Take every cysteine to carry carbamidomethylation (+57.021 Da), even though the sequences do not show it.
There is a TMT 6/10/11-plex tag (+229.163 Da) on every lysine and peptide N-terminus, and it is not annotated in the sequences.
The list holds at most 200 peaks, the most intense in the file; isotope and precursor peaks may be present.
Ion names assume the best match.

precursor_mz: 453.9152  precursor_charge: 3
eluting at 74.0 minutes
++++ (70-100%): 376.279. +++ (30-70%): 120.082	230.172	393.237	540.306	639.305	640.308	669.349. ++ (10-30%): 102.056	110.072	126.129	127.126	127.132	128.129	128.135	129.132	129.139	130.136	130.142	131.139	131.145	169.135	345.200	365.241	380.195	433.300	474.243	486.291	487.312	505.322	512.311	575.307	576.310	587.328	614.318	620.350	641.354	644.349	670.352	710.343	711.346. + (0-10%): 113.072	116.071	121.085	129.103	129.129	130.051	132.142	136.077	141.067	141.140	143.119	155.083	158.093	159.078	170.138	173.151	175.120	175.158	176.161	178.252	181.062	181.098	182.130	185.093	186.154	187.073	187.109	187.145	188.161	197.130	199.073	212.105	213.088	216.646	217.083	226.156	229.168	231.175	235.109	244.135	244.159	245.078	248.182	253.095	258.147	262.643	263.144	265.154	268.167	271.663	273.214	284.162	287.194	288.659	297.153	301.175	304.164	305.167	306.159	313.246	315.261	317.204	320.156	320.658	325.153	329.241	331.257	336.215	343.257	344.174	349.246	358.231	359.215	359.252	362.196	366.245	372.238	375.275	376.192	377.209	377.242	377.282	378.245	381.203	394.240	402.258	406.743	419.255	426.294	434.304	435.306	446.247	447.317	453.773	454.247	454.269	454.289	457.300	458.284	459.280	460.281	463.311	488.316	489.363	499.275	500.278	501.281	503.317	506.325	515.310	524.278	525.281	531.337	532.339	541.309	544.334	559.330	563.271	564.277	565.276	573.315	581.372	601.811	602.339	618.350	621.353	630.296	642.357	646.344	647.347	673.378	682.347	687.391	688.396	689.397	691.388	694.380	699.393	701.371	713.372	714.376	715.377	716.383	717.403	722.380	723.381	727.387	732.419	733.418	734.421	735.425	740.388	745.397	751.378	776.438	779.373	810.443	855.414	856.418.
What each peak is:
immonium E: 102.056
immonium F: 120.082
immonium F iso1: 121.085
reporter ion: 126.129
reporter ion: 127.126
reporter ion: 127.132
reporter ion: 128.129
reporter ion: 128.135
reporter ion: 129.129
reporter ion: 129.132
reporter ion: 129.139
reporter ion: 130.136
reporter ion: 130.142
reporter ion: 131.139
reporter ion: 131.145
reporter ion iso1: 132.142
immonium Y: 136.077
cleaved tag: 230.172
cleaved tag iso1: 231.175
y2-H2O 2+: 244.159
y1-NH3: 359.252
a1: 365.241
a1 iso1: 366.245
y1: 376.279
y1 iso1: 377.282
b1: 393.237
b1 iso1: 394.240
y2-H2O: 487.312
y2-H2O iso1: 488.316
y2: 505.322
y2 iso1: 506.325
a2: 512.311
b2: 540.306
b2 iso1: 541.309
y3-H2O: 602.339
y3: 620.350
y3 iso1: 621.353
a3: 641.354
a3 iso1: 642.357
b3: 669.349
b3 iso1: 670.352
y4-H2O: 673.378
y4: 691.388
b4-H2O: 722.380
b4: 740.388
b5: 855.414
b5 iso1: 856.418
Best match: YFEADEK
Certainty: 99%
Theoretical neutral mass: 1358.7124 Da | Backbone bonds with an ion: 6 of 6 | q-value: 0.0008 | Protein: Transcription termination/antitermination protein NusA (nusA, B8FR09) | Residues whose order the peaks leave open: none

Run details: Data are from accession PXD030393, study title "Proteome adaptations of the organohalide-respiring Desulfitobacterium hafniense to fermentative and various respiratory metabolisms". The sample was prepared from Desulfitobacterium hafniense DCB-2. The sample: strain: DCB-2; material: cells; extract: OFF-Gel peptide fraction; fraction: 01. The peptides come from proteins digested with trypsin. The mass spectrometer used was Orbitrap Fusion Lumos, with HCD as the fragmentation method.